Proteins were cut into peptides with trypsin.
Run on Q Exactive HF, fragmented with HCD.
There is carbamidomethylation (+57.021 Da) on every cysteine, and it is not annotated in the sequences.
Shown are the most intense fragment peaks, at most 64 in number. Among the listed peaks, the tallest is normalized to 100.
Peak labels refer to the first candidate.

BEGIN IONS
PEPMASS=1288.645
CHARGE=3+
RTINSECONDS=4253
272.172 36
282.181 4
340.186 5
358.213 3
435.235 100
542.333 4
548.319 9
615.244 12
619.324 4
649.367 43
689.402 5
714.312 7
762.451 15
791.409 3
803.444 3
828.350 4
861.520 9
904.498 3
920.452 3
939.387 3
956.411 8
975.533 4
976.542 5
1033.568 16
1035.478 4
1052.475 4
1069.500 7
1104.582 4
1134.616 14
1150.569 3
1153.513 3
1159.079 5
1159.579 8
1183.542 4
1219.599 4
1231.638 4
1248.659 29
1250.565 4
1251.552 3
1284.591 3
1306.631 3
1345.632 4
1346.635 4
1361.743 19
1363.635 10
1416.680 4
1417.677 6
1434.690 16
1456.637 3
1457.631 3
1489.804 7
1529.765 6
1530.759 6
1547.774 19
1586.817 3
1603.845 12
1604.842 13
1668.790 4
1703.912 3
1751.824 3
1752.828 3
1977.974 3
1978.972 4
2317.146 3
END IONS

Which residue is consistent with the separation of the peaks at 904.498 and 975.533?
The two peaks differ by 71.035; this matches alanine (A), residue mass 71.037.

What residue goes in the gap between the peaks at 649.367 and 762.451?
The residue matching the gap of 113.084 is leucine or isoleucine (L/I), residue mass 113.084.

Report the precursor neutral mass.
Applying (m/z − 1.00728) × 3 yields 3862.913 Da.

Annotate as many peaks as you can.
272.17 y_2 | 435.24 y_3 | 548.32 y_4 | 649.37 y_5 | 762.45 y_6 | 861.52 y_7 | 976.54 y_8 | 1033.57 y_9 | 1134.62 y_10 | 1248.66 y_11 | 1361.74 y_12 | 1489.80 y_13 | 1603.85 y_14 | 1977.97 y_17 | 2317.15 y_20 | 1159.08 y_20²⁺ | 282.18 b_3 | 542.33 b_5 | 689.40 b_6 | 803.44 b_7 | 904.50 b_8 | 975.53 b_9 | 1104.58 b_10 | 1219.60 b_11 | 1306.63 b_12 | 1434.69 b_14 | 1547.77 b_15 | 1231.64 y_11-NH3 | 1586.82 y_14-NH3 | 1150.57 y_20-NH3²⁺ | 1345.63 b_13-H2O | 1346.64 b_13-NH3 | 1416.68 b_14-H2O | 1529.77 b_15-H2O | 1530.76 b_15-NH3 | 340.19 internal PIE | 358.21 internal PIF | 615.24 internal PIECD | 619.32 internal PIFFN | 714.31 internal PIECDV | 1159.58 y_20²⁺ 13C | 1417.68 b_14-H2O 13C | 1604.84 y_14 13C | 1978.97 y_17 13C

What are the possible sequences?
1) IAPIFFNTAEDSGALPIECDVNQLNTGDVITIYPR (99%)